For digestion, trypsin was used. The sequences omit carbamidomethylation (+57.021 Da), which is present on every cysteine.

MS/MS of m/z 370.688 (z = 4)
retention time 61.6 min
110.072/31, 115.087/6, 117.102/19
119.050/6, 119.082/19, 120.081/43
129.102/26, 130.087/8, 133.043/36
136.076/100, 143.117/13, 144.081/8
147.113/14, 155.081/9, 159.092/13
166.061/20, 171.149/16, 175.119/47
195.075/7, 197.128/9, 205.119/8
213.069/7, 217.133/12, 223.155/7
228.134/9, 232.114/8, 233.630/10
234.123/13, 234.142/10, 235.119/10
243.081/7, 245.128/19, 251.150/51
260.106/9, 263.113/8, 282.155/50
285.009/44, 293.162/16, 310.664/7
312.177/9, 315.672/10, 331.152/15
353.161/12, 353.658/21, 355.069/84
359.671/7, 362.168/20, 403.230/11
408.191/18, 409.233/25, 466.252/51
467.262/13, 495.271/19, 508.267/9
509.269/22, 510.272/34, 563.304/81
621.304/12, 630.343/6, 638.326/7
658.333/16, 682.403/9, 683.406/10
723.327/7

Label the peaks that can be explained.
175.12 → y1 +R
312.18 → y2 +H
409.23 → y3 +P
205.12 → y3²⁺
466.25 → y4 +G
233.63 → y4²⁺
563.30 → y5 +P
282.16 → y5²⁺
362.17 → y6²⁺ +C
251.15 → b2 +IH
495.27 → b4 +PF
658.33 → b5 +Y
353.66 → y6-NH3²⁺
223.16 → a2
630.34 → a5
155.08 → int. PG
217.13 → int. PF-CO
235.12 → int. HP
245.13 → int. PF
260.11 → int. VC
408.19 → int. PFY
110.07 → H immonium
120.08 → F immonium
133.04 → C(cam) immonium
136.08 → Y immonium

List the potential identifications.
IHPFYVCPGPHR 0.99

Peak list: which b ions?
b2, b4 and b5.

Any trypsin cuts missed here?
No.

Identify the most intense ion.
That's Y immonium at m/z 136.076, in other words the immonium ion of tyrosine.

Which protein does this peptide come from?
4632419I22Rik protein (Brip1os, Q6NXM5), residues 112 to 123.